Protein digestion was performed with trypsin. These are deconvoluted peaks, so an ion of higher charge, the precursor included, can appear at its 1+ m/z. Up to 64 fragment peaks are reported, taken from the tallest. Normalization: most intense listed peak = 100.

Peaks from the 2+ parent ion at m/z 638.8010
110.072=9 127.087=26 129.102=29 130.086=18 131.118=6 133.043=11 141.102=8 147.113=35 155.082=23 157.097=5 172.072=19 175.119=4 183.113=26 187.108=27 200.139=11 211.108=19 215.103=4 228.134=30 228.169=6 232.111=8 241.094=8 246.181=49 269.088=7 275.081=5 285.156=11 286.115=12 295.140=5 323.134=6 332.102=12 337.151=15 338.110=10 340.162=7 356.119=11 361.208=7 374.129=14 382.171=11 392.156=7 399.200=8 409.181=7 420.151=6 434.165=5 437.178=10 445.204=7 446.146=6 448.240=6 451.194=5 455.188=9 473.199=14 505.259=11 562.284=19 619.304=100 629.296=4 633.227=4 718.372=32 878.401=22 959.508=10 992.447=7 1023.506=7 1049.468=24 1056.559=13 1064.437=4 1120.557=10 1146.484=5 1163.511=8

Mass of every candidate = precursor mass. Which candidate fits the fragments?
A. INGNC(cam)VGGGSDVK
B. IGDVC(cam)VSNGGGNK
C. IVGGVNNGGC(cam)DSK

Answer: A
Compare the matched b and y ions: 15 for A, 2 for B and 3 for C.

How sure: 99%
Ion assignments:
- y1-H2O, 129.102
- y1-NH3, 130.086
- immonium C(cam), 133.043
- y1, 147.113
- int(VG), 157.097
- int(NG), 172.072
- int(DV-CO), 187.108
- a2, 200.139
- b2-NH3, 211.108
- int(DV), 215.103
- b2, 228.134
- y2-H2O, 228.169
- y2, 246.181
- int(NC(cam)), 275.081
- b3, 285.156
- int(NGN), 286.115
- int(GNC(cam)), 332.102
- y3, 361.208
- b4-NH3, 382.171
- b4, 399.200
- int(NGNC(cam)), 446.146
- y4, 448.240
- y5, 505.259
- y6, 562.284
- y7, 619.304
- y8, 718.372
- y9, 878.401
- y10, 992.447
- y11, 1049.468
- y12-NH3, 1146.484
- y12, 1163.511